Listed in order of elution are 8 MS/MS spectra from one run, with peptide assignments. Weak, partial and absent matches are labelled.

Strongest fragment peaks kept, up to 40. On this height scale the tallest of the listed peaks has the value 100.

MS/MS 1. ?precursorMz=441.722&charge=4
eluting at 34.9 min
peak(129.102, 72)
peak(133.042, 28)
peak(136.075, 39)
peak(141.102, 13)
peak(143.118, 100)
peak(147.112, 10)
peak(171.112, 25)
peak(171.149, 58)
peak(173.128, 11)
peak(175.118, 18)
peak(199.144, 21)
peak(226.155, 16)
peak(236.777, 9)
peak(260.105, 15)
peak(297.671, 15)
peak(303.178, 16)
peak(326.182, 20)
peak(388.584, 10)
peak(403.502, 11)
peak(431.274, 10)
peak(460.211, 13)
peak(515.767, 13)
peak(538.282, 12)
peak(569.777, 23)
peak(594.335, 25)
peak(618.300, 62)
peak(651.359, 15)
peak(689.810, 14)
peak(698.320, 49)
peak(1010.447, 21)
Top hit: AVVVC[Carbamidomethyl]PKDE[Carbamidomethyl]DYKQR (long shot); else AVVVC[Carbamidomethyl]PKDED[Carbamidomethyl]YKQR (long shot); else AVVVC[Carbamidomethyl]PKD[Carbamidomethyl]EDYKQR (long shot)
What each peak is (best match): 133.042 = Imm-C(cam) | 136.075 = Imm-Y | 143.118 = a2 | 171.112 = b2 | 171.149 = int(VV-CO) | 175.118 = y1 | 199.144 = int(VV) | 226.155 = int(PK) | 260.105 = int(VC[Carbamidomethyl]) | 297.671 = y4(2+) | 303.178 = y2 | 431.274 = y3 | 569.777 = y8(2+) | 594.335 = y4 | 618.300 = y9(2+) | 689.810 = y10-NH3(2+) | 698.320 = y10(2+) | 1010.447 = y7

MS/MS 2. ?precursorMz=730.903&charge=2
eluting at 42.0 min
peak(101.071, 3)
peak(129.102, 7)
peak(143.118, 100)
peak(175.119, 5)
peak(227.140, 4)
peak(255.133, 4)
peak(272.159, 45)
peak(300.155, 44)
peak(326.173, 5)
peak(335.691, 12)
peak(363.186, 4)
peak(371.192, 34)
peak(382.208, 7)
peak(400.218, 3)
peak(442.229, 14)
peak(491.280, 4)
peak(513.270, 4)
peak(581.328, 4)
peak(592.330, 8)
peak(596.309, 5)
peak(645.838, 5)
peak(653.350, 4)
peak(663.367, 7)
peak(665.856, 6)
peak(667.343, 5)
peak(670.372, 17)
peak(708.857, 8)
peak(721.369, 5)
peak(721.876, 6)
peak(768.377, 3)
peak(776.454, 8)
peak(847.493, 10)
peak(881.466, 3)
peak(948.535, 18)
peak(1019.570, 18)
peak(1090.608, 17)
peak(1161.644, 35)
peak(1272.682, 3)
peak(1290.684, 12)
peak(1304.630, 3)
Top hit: [Carbamidomethyl]-LEAAATALATKSEK (likely)
What each peak is: 129.102 = y1-H2O | 143.118 = a1 | 272.159 = a2 | 300.155 = b2 | 363.186 = y3 | 371.192 = b3 | 442.229 = b4 | 491.280 = y4 | 513.270 = b5 | 581.328 = y12(2+) | 592.330 = y5 | 596.309 = b6-H2O | 645.838 = y13(2+) | 663.367 = y6 | 667.343 = b7-H2O | 776.454 = y7 | 847.493 = y8 | 948.535 = y9 | 1019.570 = y10 | 1090.608 = y11 | 1161.644 = y12 | 1272.682 = y13-H2O | 1290.684 = y13

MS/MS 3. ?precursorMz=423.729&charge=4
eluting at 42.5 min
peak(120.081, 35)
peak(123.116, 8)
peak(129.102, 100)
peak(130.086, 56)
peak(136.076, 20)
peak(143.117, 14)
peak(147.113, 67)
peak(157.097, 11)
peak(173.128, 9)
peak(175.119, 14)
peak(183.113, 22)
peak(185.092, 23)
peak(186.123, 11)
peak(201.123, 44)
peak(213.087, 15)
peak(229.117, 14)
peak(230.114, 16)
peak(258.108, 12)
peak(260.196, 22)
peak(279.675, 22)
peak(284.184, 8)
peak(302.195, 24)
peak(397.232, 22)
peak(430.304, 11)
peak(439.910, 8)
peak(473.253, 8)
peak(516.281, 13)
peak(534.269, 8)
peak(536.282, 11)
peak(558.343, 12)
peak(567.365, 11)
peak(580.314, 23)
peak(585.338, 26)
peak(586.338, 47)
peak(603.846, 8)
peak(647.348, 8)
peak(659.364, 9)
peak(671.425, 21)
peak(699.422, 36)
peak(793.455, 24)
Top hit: [Carbamidomethyl]-AEVEGKDLPEHAVLK (toss-up); else AE[Carbamidomethyl]VEGKDLPEHAVLK (long shot)
What each peak is (best match): 129.102 = y1-H2O | 130.086 = y1-NH3 | 147.113 = y1 | 230.114 = a2 | 258.108 = b2 | 260.196 = y2 | 284.184 = y5(2+) | 397.232 = y7(2+) | 430.304 = y4 | 534.269 = int(PEHAV) | 567.365 = y5 | 603.846 = y11(2+) | 647.348 = int(PEHAVL) | 659.364 = y12-H2O(2+) | 793.455 = y7

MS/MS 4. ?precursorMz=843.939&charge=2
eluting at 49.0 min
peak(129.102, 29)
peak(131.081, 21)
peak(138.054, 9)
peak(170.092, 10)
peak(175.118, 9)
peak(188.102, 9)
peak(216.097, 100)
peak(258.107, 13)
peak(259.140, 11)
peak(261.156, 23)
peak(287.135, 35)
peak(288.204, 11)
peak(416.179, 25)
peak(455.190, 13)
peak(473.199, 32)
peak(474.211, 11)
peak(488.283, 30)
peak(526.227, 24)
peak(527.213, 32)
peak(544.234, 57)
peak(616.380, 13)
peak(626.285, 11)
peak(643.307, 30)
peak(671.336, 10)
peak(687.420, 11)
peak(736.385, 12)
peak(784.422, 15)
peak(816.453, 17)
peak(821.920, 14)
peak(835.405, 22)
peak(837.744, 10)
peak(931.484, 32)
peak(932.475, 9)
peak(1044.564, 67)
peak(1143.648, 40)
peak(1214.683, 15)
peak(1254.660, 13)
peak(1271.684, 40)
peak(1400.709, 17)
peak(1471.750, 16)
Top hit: [Carbamidomethyl]-TGAEGAVLDEAKNINK (toss-up)
What each peak is: 129.102 = y1-H2O | 131.081 = a1 | 188.102 = a2 | 216.097 = b2 | 258.107 = int(GAE) | 259.140 = a3 | 261.156 = y2 | 287.135 = b3 | 416.179 = b4 | 455.190 = b5-H2O | 473.199 = b5 | 488.283 = y4 | 526.227 = b6-H2O | 544.234 = b6 | 616.380 = y5 | 643.307 = b7 | 687.420 = y6 | 736.385 = y14(2+) | 816.453 = y7 | 931.484 = y8 | 1044.564 = y9 | 1143.648 = y10 | 1214.683 = y11 | 1254.660 = y12-NH3 | 1271.684 = y12 | 1471.750 = y14

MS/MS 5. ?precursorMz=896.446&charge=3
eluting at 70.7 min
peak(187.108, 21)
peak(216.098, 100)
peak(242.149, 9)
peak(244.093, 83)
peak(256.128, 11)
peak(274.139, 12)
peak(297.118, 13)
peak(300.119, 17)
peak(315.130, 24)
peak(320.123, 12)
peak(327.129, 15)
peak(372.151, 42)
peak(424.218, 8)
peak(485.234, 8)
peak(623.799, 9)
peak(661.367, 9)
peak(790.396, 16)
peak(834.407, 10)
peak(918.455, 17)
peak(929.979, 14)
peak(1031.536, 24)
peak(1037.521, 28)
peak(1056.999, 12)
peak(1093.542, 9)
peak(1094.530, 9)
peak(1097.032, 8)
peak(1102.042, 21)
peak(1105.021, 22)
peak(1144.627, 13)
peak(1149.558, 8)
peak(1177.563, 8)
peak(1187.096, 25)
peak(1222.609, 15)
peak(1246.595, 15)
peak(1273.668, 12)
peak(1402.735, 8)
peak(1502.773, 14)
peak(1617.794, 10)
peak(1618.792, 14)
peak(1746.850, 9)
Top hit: [Carbamidomethyl]-DAAGLESQLQDTQELLQEETRQK (likely); else D[Carbamidomethyl]AAGLESQLQDTQELLQEETRQK (long shot)
What each peak is (best match): 216.098 = a2 | 242.149 = int(QL) | 244.093 = b2 | 297.118 = b3-H2O | 315.130 = b3 | 372.151 = b4 | 485.234 = b5 | 661.367 = y5 | 790.396 = y6 | 918.455 = y7 | 929.979 = y15(2+) | 1031.536 = y8 | 1037.521 = y17(2+) | 1093.542 = y18-NH3(2+) | 1102.042 = y18(2+) | 1144.627 = y9 | 1187.096 = y20(2+) | 1222.609 = y21(2+) | 1273.668 = y10 | 1502.773 = y12 | 1617.794 = y13 | 1618.792 = y13 13C

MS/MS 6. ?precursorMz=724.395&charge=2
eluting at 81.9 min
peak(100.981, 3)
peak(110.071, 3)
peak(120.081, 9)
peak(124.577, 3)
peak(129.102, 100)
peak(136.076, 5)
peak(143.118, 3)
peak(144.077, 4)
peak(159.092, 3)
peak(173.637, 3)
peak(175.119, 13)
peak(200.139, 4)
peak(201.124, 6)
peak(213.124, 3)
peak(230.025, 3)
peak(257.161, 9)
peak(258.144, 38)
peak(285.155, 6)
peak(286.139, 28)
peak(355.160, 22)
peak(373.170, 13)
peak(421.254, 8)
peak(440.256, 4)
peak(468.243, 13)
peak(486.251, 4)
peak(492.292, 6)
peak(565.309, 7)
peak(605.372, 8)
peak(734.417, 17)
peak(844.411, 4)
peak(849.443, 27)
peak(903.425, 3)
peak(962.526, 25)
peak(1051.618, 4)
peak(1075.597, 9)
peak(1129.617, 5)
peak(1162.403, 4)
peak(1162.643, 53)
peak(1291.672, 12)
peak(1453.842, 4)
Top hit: [Carbamidomethyl]-VESLLDELAFVR (likely); else VE[Carbamidomethyl]SLLDELAFVR (long shot)
What each peak is (best match): 120.081 = Imm-F | 129.102 = a1 | 175.119 = y1 | 201.124 = int(SL) | 257.161 = y2-NH3 | 258.144 = a2 | 286.139 = b2 | 355.160 = b3-H2O | 373.170 = b3 | 421.254 = y3 | 468.243 = b4-H2O | 486.251 = b4 | 492.292 = y4 | 605.372 = y5 | 734.417 = y6 | 849.443 = y7 | 962.526 = y8 | 1075.597 = y9 | 1162.643 = y10 | 1291.672 = y11

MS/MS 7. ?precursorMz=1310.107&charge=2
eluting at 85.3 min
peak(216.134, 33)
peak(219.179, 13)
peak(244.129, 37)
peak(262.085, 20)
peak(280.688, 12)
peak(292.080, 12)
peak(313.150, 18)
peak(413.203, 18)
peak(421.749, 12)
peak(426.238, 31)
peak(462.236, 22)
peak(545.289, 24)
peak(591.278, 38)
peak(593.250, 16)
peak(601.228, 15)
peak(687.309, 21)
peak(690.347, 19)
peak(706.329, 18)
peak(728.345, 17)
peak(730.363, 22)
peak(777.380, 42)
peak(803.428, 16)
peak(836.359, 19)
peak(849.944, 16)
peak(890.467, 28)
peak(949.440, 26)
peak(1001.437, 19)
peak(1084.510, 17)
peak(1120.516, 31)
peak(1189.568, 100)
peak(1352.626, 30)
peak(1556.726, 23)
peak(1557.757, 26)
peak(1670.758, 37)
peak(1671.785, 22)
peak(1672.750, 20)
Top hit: [Carbamidomethyl]-SVSLTC[Carbamidomethyl]MINGFYPSDISVEWEK (likely)
What each peak is: 216.134 = a2 | 244.129 = b2 | 262.085 = int(TC[Carbamidomethyl]) | 292.080 = int(C[Carbamidomethyl]M) | 313.150 = b3-H2O | 413.203 = int(PSDI) | 426.238 = b4-H2O | 462.236 = y3 | 545.289 = b5 | 591.278 = y4 | 687.309 = b6-H2O | 690.347 = y5 | 777.380 = y6 | 836.359 = b7 | 890.467 = y7 | 949.440 = b8 | 1120.516 = b10 | 1189.568 = y10 | 1352.626 = y11 | 1556.726 = y13 | 1670.758 = y14

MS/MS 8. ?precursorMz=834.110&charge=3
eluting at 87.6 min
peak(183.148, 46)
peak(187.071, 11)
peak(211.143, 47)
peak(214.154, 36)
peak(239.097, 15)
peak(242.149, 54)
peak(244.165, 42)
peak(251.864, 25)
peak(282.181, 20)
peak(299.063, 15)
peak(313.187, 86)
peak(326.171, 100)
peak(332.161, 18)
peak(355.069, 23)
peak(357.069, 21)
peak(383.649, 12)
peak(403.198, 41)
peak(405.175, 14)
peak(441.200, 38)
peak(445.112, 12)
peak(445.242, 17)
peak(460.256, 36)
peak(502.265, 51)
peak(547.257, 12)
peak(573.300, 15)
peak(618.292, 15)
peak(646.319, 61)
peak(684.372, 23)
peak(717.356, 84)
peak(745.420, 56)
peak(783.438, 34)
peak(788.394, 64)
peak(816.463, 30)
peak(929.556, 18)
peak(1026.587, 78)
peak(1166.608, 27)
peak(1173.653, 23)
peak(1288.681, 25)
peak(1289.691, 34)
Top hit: [Carbamidomethyl]-IAAFADAAVDPIDFPLAPAYAVPK (likely)
What each peak is: 183.148 = int(PI-CO) | 187.071 = int(AD) | 211.143 = int(PI) | 214.154 = a2 | 242.149 = b2 | 244.165 = y2 | 282.181 = int(PLA) | 313.187 = b3 | 326.171 = int(DPI) | 332.161 = int(PAY) | 403.198 = int(APAY) | 405.175 = int(AFAD) | 441.200 = int(DPID) | 460.256 = b4 | 502.265 = int(PAYAV) | 646.319 = b6 | 717.356 = b7 | 745.420 = y7 | 788.394 = b8 | 816.463 = y8 | 929.556 = y9 | 1026.587 = y10 | 1173.653 = y11 | 1288.681 = y12 | 1289.691 = y12 13C

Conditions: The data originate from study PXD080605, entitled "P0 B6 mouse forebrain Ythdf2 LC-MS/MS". Sample source (organism): Mus musculus. The study identifies proteins that interact with the m6A reader Ythdf2 in newborn (P0) mouse forebrain, and asks how m6A loss changes these interactions. Forebrain lysates from Mettl14 Nestin-Cre conditional knockout and wild-type mice were immunoprecipitated with an anti-Ythdf2 antibody or with control IgG, and the bound proteins were analysed by LC-MS/MS. Forebrain lysate co-immunoprecipitated with Ythdf2 antibody or IgG on Protein A/G Dynabeads; SDS-PAGE, in-gel reduction, alkylation and trypsin/Lys-C digestion; C18 cleanup; nanoLC (PepMap C18, 50 cm) on a Q Exactive Plus. The digesting enzyme was trypsin. Instrument: Q Exactive Plus (fragmentation by HCD).